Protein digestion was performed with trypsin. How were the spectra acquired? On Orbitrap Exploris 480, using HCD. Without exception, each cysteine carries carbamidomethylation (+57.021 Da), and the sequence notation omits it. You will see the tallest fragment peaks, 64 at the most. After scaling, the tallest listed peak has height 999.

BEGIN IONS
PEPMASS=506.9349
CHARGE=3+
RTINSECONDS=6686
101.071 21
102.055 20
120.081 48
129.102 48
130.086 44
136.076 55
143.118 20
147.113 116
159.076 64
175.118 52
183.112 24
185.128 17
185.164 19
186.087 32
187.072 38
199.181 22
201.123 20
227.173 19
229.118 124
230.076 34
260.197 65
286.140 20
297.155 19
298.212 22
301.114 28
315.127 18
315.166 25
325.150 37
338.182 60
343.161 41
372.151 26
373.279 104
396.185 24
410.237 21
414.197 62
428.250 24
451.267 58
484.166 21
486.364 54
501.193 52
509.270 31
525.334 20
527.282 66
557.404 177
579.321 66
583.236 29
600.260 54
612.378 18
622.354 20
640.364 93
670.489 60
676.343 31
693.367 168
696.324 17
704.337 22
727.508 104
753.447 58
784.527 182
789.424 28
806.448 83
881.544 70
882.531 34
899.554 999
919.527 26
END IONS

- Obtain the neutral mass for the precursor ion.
  A neutral mass of 1517.783 Da follows from (m/z − 1.00728) × 3.

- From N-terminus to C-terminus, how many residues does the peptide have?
  13 residues.

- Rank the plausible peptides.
  DANAEVILNQLYR (99%)

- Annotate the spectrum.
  [(693.367, "y5"), (806.448, "y6"), (579.321, "y4"), (159.076, "a2"), (414.197, "NAEV internal"), (338.182, "y2"), (451.267, "y3"), (136.076, "immonium Y"), (600.260, "b6"), (501.193, "b5"), (175.118, "y1"), (187.072, "b2"), (676.343, "y5-NH3"), (583.236, "b6-NH3"), (789.424, "y6-NH3"), (301.114, "b3"), (372.151, "b4"), (919.527, "y7"), (484.166, "b5-NH3"), (101.071, "immonium Q"), (102.055, "immonium E"), (315.127, "NAE internal"), (696.324, "b7-NH3")]

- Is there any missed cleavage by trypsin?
  No site was missed.

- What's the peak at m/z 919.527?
  m/z 919.527 = y7; the last 7 residues (ILNQLYR), charge 1+.

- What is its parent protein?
  DNA gyrase subunit A (gyrA, Q1MGM8, Rhizobium johnstonii), residues 317 to 329; it is shared, with other genes numbering 1.

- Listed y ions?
  y1, y2, y3, y4, y5, y6 and y7.